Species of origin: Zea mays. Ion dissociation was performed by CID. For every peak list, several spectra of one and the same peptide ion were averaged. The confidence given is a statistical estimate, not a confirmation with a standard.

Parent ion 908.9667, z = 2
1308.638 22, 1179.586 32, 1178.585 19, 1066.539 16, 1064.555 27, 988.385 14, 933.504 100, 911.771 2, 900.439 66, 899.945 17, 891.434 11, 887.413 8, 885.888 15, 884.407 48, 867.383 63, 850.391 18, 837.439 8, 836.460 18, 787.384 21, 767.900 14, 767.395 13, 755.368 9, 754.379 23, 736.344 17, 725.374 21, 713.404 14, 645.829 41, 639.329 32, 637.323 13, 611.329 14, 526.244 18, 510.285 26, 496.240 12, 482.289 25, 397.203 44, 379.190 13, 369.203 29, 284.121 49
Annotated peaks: y4 496.240; y7 836.460; y8 933.504; y9 1064.555; y10 1178.585; y13²⁺ 767.395; b3 284.121; b4 397.203; b5 510.285; b6 639.329; b8 884.407; b14²⁺ 787.384; b4-H2O 379.190; b7-NH3 736.344; b8-NH3 867.383; a4 369.203; a5 482.289; a6 611.329; precursor-H2O²⁺ 899.945; precursor-NH3²⁺ 900.439; y13²⁺ iso1 767.900
What it could be: {"GPELLENMPINLDHPK": "near certain"}
Chemical formula: C80H129N21O25S; Monoisotopic mass: 1815.9189 Da; Intensity explained: 70%; Organism: Zea mays; Residues the ladder does not order: G1-E3, I10-L12, D13-H14, P15-K16